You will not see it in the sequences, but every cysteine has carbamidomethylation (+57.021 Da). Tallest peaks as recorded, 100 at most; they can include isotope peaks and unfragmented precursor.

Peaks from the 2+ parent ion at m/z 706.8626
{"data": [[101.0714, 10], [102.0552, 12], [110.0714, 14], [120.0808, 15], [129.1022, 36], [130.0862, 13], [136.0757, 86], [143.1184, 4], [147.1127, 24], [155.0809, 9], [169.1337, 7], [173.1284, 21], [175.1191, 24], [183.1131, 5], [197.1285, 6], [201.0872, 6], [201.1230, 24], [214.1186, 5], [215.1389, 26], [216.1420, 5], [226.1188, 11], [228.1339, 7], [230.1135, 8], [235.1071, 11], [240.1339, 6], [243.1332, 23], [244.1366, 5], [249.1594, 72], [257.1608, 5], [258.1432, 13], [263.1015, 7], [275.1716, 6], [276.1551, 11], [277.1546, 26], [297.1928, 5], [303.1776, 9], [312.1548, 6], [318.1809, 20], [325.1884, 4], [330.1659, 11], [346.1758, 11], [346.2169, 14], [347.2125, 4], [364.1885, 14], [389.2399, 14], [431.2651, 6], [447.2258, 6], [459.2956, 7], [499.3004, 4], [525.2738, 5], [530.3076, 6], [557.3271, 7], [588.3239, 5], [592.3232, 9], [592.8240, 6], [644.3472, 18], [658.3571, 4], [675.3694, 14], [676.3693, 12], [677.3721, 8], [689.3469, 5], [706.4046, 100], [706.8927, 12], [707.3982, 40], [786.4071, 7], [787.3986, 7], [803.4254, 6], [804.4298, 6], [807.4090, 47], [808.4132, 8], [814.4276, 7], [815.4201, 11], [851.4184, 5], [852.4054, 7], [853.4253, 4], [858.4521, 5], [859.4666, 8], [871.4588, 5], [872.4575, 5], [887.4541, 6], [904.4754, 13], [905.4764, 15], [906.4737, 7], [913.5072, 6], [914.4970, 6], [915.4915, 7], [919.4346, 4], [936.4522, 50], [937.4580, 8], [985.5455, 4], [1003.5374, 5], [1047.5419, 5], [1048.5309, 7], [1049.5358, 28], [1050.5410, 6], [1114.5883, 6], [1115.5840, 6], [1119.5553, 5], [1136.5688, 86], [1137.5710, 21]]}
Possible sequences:
* YLSLEYNNIQR | 99%
Chemical formula: C63H97N17O20
Intensity explained: 44%
Bonds covered: 8 of 10
Organism: Mus musculus
Observed mass: 1411.711 Da
Peak labels: 101.0714 = imm Q, 102.0552 = imm E, 136.0757 = imm Y, 173.1284 = internal LS-CO, 175.1191 = y1, 183.1131 = internal LS-H2O, 201.1230 = internal LS, 228.1339 = internal NI, 249.1594 = a2, 277.1546 = b2, 303.1776 = y2, 346.1758 = b3-H2O, 364.1885 = b3, 525.2738 = y8++, 530.3076 = y4, 644.3472 = y5, 807.4090 = y6, 808.4132 = y6 iso1, 919.4346 = y7-NH3, 936.4522 = y7, 937.4580 = y7 iso1, 1049.5358 = y8, 1050.5410 = y8 iso1, 1136.5688 = y9, 1137.5710 = y9 iso1
Apparently also in the isolation window: LESEKLNVAEVTQSEIAQK (3+, m/z 706.05): 147.1127 = y1, 243.1332 = b2, 275.1716 = y2, 330.1659 = b3, 459.2956 = y4, 675.3694 = y6, 803.4254 = y7, 814.4276 = b7, 904.4754 = y8, 1003.5374 = y9

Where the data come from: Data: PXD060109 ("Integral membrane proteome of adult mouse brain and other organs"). Derived from Mus musculus. Recorded for this sample: genotype: wild type; material: lung; extract: integral membrane fraction (carbonate-extracted); time: adult. The proteins underwent trypsin digestion.